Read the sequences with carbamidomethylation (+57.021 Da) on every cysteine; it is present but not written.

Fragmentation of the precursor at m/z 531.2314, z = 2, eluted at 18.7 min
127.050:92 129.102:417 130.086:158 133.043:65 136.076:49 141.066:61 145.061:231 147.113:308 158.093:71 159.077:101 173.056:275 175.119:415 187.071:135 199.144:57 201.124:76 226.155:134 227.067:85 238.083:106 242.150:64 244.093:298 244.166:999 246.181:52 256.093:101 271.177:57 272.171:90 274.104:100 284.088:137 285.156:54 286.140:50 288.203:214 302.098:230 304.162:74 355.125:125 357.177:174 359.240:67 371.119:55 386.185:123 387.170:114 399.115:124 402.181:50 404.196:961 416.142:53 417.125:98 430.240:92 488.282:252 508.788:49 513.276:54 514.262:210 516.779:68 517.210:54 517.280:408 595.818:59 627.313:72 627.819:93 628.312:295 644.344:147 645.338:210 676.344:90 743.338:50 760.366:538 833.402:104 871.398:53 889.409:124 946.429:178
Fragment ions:
m/z 147.113: y1
m/z 244.166: y2
m/z 404.196: y3
m/z 517.280: y4
m/z 645.338: y5
m/z 760.366: y6
m/z 889.409: y7
m/z 946.429: y8
m/z 173.056: b2
m/z 302.098: b3
m/z 417.125: b4
m/z 129.102: y1-H2O
m/z 130.086: y1-NH3
m/z 226.155: y2-H2O
m/z 386.185: y3-H2O
m/z 387.170: y3-NH3
m/z 628.312: y5-NH3
m/z 743.338: y6-NH3
m/z 871.398: y7-H2O
m/z 284.088: b3-H2O
m/z 399.115: b4-H2O
m/z 145.061: a2
m/z 274.104: a3
m/z 159.077: internal GE-CO
m/z 187.071: internal GE
m/z 242.150: internal QI
m/z 244.093: internal DQ
m/z 357.177: internal DQI
m/z 402.181: internal QIC
m/z 517.210: internal DQIC
m/z 133.043: imm. C(cam)
ID: N[Deamidated]GEDQICPK (0.99)
Modified residues: deamidation on N1
Molecular formula: C42H68N12O18S
Explained intensity: 69%
From protein: TNF receptor-associated factor 1 (TRAF1, Q13077)
Position in protein: 48-56
Stretches of unproven order: none

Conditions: Species of origin: Homo sapiens. Recorded for this sample: clinical group: histologically normal; time: adult; material: CD4+ T cells; extract: basic reversed-phase peptide fractionation; method: basic reversed-phase fractionation, LTQ Orbitrap Elite; fraction: 01. The digesting enzyme was trypsin. Fragmented by HCD.